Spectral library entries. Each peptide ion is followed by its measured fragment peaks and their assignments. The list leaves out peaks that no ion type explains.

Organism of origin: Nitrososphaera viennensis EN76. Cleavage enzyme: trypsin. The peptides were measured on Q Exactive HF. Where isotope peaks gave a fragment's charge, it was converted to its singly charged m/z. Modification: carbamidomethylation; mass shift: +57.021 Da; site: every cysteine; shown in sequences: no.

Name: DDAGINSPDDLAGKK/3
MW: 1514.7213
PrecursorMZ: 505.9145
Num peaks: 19
129.102 16 y1-18
143.118 18 int(GI-28)
147.113 9 y1
171.113 9 int(GI)
174.087 9 int(NS-28)
202.082 13 int(NS)
203.066 31 a2
231.061 48 b2
359.119 11 b4
403.266 11 y4
465.748 8 y9^2
516.349 8 y5
631.375 10 y6
746.402 12 y7
843.456 100 y8
930.486 21 y9
1027.505 16 y10-17
1044.530 35 y10
1214.634 16 y12
Est. probability: 99%

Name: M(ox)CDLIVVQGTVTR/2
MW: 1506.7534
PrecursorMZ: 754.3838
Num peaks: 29
175.119 6 y1
276.065 2 int(CD)
276.167 4 y2
280.078 3 a2
308.073 27 b2
359.102 6 b3-64
375.235 2 y3
389.148 4 int(CDL)
405.090 3 b3-18
423.100 52 b3
472.185 5 b4-64
476.283 2 y4
508.189 15 a4
533.304 20 y5
536.184 38 b4
621.272 4 a5
631.258 2 b5-18
644.337 3 y6-17
649.268 10 b5
661.361 28 y6
720.343 2 a6
748.335 4 b6
760.431 53 y7
842.478 3 y8-17
859.499 100 y8
972.583 56 y9
1085.666 23 y10
1200.695 30 y11
1360.725 4 y12
Est. probability: 99%